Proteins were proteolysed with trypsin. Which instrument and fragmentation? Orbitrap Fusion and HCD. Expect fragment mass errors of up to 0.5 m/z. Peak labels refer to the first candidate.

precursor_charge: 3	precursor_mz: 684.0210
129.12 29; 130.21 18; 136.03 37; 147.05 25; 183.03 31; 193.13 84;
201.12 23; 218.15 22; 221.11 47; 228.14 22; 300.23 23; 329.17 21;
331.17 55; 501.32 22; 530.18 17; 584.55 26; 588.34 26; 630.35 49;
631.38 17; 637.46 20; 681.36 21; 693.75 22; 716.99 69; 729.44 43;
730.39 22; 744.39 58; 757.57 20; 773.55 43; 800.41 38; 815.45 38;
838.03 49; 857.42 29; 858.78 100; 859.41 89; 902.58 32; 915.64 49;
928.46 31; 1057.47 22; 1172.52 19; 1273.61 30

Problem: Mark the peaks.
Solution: 129.12 y1-H2O; 136.03 imm. Y; 147.05 y1; 193.13 a2; 201.12 y2-NH3; 218.15 y2; 221.11 b2; 588.34 y5; 637.46 y12 2+; 693.75 y13 2+; 744.39 y7; 815.45 y15 2+; 857.42 y8; 858.78 y16 2+; 915.64 y17 2+; 928.46 y9; 1057.47 y10; 1172.52 y11; 1273.61 y12

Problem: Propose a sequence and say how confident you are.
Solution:
#1 GYISDQLTDEAIGVVDRAK	99%

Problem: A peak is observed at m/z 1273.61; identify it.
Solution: It is y12 at m/z 1273.61: the last 12 residues (TDEAIGVVDRAK), charge 1+.

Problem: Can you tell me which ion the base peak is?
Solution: Assignment for m/z 858.78: y16 2+, i.e. the last 16 residues (SDQLTDEAIGVVDRAK), charge 2+.

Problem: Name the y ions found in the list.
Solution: y1, y2, y5, y7, y8, y9, y10, y11, y12, y13, y15, y16 and y17.